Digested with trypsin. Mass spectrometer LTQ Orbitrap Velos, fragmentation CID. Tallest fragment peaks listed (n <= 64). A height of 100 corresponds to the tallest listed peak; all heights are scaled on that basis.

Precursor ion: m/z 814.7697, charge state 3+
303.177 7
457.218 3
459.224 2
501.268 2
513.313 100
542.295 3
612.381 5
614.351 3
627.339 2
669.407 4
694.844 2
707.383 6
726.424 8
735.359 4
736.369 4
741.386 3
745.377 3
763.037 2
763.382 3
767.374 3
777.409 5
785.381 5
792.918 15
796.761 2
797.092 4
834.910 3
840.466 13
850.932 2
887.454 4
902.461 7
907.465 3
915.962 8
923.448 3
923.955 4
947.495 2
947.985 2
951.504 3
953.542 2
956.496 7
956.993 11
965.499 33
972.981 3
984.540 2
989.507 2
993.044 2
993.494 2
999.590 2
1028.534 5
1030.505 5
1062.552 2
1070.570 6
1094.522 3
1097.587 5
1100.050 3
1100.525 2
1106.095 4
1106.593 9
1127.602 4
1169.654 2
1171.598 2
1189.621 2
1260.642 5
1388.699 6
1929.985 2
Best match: MVDLSTGVVSTVAGATLNGGVPIAGR 99%
Matched intensity: 48%
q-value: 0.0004
Measured neutral mass: 2441.287 Da
Marked peaks: y3 303.177, y5 513.313, y6 612.381, y7 669.407, y8 726.424, y9 840.466, y10 953.542, y24^2 1106.593, b4 459.224, b9 902.461, b10 989.507, b12 1189.621, b13 1260.642, b15 1388.699, b21 1929.985, y24-18^2 1097.587, b8-18 785.381, b12-18 1171.598